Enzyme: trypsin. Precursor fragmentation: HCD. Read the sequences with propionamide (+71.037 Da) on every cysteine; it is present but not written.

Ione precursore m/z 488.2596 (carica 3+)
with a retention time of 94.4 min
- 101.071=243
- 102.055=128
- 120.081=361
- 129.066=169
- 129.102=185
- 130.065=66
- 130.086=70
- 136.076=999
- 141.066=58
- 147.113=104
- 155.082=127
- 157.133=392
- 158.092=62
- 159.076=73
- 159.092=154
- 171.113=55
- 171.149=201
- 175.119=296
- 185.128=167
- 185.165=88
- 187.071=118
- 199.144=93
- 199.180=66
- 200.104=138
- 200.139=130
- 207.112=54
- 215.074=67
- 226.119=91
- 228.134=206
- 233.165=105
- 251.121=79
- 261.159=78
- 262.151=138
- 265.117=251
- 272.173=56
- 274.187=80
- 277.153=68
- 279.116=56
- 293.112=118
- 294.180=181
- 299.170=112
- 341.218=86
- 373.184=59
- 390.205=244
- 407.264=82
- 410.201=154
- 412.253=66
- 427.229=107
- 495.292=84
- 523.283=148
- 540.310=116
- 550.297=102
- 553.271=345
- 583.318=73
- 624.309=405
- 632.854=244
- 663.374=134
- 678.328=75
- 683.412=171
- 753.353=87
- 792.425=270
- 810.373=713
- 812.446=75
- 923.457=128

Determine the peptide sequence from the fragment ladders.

Neutral mass 1461.757 Da (precursor m/z 488.2596, 3+).

y ladder, read from the C-terminal end, beginning with water plus a proton (19.018):
y1 175.119: +156.101 = R
y2 262.151: +87.032 = S
y3 390.205: +128.054 = Q
y4 553.271: +163.066 = Y
y5 624.309: +71.038 = A
y6 753.353: +129.044 = E
y7 810.373: +57.020 = G
y8 923.457: +113.084 = L/I
Last y ion to whole peptide (MH+): 539.31 = an unassigned stretch

The b ladder begins at 1.007 (a proton) and is read from the N-terminus:
b? 129.066: +128.059 = tentatively Q, or A + G, order unknown
b? 200.104: +71.038 = A
b? 427.229: +227.125 = tentatively A + R, or L/I + N, or Q + V, order unknown
b? 540.310: +113.081 = L/I

Result: (128.059 Da)A(227.125 Da)LLGEAYQSR, incomplete where a mass is shown. I and L are not distinguished.

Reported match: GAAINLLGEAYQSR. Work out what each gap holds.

GA accounts for the 128.059 gap (calc. 128.059).
IN accounts for the 227.125 gap (calc. 227.127).
The peptide's calculated mass is 1461.758 Da.

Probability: 0.99
Matched peaks:
101.071,a2
102.055,immonium E
129.066,b2
136.076,immonium Y
157.133,int. AI-CO
158.092,y1-NH3
159.076,int. GE-CO
171.113,int. LG
175.119,y1
185.128,int. AI
187.071,int. GE
200.104,b3
200.139,int. IN-CO
228.134,int. IN
262.151,y2
299.170,int. AIN
341.218,int. INL
373.184,y3-NH3
390.205,y3
410.201,b5-NH3
412.253,int. AINL
427.229,b5
523.283,b6-NH3
540.310,b6
553.271,y4
624.309,y5
753.353,y6
810.373,y7
923.457,y8